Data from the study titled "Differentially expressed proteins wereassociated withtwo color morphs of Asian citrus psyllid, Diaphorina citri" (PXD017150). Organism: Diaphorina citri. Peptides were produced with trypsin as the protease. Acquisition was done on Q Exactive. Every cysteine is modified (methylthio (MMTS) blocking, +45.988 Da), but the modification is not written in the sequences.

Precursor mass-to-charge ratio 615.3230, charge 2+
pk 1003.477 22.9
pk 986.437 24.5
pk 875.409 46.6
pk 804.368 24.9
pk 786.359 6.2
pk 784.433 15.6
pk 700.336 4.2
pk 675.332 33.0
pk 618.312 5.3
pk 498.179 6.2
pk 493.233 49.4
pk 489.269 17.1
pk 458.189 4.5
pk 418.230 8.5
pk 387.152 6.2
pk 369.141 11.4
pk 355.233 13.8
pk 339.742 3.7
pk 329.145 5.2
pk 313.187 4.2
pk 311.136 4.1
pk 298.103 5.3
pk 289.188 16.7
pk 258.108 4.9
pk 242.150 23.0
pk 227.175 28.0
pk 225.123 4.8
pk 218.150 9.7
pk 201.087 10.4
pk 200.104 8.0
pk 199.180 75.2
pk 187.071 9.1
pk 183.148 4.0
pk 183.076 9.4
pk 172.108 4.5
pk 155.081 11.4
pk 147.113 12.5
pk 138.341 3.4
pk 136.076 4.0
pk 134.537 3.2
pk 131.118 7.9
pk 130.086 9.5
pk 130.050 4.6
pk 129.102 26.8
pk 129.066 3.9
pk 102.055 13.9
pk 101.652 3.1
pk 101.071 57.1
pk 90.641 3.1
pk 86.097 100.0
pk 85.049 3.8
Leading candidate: ILQAEGEAEAAK
Estimated confidence: 99%
Chemical formula: C52H88N14O20
Mass error: +1.2 ppm
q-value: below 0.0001
Taxon: Diaphorina citri
Measured neutral mass: 1228.631 Da
Residues the ladder does not order: none
Ion assignments:
m/z 86.097: immonium L/I
m/z 101.071: immonium Q
m/z 102.055: immonium E
m/z 129.102: y1-18
m/z 130.086: y1-17
m/z 147.113: y1
m/z 172.108: int. QA-28
m/z 183.076: int. AE-18
m/z 187.071: int. EG
m/z 199.180: a2
m/z 200.104: int. QA
m/z 201.087: int. AE
m/z 218.150: y2
m/z 227.175: b2
m/z 242.150: int. LQ
m/z 258.108: int. AEG
m/z 289.188: y3
m/z 311.136: int. QAE-18
m/z 313.187: int. LQA
m/z 329.145: int. QAE
m/z 355.233: b3
m/z 387.152: int. AEGE
m/z 418.230: y4
m/z 489.269: y5
m/z 493.233: y10-18^2
m/z 618.312: y6
m/z 675.332: y7
m/z 786.359: y8-18
m/z 804.368: y8
m/z 875.409: y9
m/z 986.437: y10-17
m/z 1003.477: y10